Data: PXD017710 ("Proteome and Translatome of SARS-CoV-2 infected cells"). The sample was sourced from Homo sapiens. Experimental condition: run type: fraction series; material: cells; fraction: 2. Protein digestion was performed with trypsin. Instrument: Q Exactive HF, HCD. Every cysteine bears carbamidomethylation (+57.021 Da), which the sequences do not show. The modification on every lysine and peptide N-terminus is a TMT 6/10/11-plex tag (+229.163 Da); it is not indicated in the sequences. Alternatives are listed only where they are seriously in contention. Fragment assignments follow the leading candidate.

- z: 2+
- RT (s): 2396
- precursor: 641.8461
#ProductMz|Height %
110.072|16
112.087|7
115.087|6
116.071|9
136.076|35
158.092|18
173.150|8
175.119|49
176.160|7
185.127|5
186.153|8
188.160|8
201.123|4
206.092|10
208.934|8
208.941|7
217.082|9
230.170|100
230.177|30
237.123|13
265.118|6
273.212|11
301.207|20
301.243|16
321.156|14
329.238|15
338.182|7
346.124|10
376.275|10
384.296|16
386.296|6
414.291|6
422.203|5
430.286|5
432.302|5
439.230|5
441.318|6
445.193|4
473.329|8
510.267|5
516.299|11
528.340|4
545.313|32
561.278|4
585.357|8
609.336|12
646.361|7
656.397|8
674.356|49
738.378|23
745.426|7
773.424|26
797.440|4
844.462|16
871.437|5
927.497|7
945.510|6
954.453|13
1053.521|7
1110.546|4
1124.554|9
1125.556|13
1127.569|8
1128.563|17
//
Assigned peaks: 112.087 immonium R-NH3 | 136.076 immonium Y | 158.092 y1-NH3 | 175.119 y1 | 217.082 internal-TD | 230.170 whole tag | 237.123 internal-TY-CO | 265.118 internal-TY | 301.243 a1 | 321.156 y2-NH3 | 329.238 b1 | 338.182 y2 | 346.124 internal-TDE | 422.203 y3-NH3 | 430.286 b2 | 439.230 y3 | 445.193 internal-TDEV | 510.267 y4 | 545.313 b3 | 609.336 y5 | 646.361 a4 | 674.356 b4 | 738.378 y6 | 745.426 a5 | 773.424 b5 | 844.462 b6 | 927.497 b7-H2O | 945.510 b7 | 954.453 y8
Candidate: VTDEVATYR (prob. 99%)
Modifications: only the fixed ones; Formula: C53[13C]4H92N13[15N]O19; Calculated monoisotopic mass: 1281.6768 Da; Precursor mass error: +0.7 ppm; Bonds covered: 8 of 8; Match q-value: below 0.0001; From protein: Terminal nucleotidyltransferase 4B (TENT4B, Q8NDF8); Protein positions: 417-425; Organism: Homo sapiens; Residues whose order the peaks leave open: none